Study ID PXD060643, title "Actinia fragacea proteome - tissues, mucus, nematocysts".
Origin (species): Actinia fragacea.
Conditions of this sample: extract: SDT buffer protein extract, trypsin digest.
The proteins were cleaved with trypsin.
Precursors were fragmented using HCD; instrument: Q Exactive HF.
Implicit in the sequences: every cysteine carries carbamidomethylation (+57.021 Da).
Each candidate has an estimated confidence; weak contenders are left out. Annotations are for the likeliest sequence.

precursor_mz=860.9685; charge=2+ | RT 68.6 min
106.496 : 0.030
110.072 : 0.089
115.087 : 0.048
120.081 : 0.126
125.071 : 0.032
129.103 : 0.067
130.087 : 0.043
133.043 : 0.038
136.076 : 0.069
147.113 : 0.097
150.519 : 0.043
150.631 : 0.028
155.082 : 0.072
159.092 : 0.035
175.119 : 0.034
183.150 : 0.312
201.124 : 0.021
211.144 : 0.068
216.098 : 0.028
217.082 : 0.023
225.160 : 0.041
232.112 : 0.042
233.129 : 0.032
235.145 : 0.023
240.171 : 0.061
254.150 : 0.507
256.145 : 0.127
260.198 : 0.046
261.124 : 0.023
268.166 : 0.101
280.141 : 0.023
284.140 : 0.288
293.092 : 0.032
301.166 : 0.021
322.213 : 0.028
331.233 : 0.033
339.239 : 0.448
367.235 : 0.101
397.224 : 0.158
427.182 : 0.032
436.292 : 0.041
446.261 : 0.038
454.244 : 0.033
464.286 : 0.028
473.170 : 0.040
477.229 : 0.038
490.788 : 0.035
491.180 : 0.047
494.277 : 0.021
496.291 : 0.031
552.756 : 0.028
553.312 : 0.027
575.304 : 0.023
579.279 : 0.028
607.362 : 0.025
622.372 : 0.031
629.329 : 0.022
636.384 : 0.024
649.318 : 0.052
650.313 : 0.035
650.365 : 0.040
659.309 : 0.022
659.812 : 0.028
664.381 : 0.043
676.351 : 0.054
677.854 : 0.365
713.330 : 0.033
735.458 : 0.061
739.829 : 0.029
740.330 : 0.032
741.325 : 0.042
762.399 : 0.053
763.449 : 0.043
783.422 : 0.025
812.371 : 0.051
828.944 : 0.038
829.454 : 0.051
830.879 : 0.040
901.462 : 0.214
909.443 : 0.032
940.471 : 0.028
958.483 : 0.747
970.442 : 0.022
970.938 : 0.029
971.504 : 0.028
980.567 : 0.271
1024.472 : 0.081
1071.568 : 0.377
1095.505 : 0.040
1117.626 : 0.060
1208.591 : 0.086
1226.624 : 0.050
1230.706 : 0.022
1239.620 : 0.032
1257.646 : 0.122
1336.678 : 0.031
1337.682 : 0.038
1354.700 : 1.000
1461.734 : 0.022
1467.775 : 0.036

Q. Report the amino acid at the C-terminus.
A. Lysine (K)

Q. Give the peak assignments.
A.
mz,ion
129.103,a2
130.087,y1-17
147.113,y1
155.082,GP internal
159.092,immonium W
183.150,PL-28 internal
211.144,PL internal
254.150,b3
256.145,PW-28 internal
260.198,y2
268.166,GPL internal
284.140,PW internal
331.233,y3
339.239,a4
367.235,b4
397.224,LPW internal
436.292,a5
446.261,y4
454.244,PWLG internal
464.286,b5
494.277,PLPW internal
575.304,y5
607.362,PLPWL internal
622.372,a6
629.329,y11^2
650.365,b6
664.381,PLPWLG internal
676.351,y6
677.854,y12^2
735.458,a7
763.449,b7
901.462,y8
940.471,y9-18
958.483,y9
1071.568,y10
1257.646,y11
1336.678,y12-18
1337.682,y12-17
1354.700,y12
1461.734,b14
1467.775,y13

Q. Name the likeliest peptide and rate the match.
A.
1. VGPLPWLGPQTEDAIK, probability 99%

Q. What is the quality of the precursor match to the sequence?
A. Expected m/z 860.9671; deviation +1.7 ppm.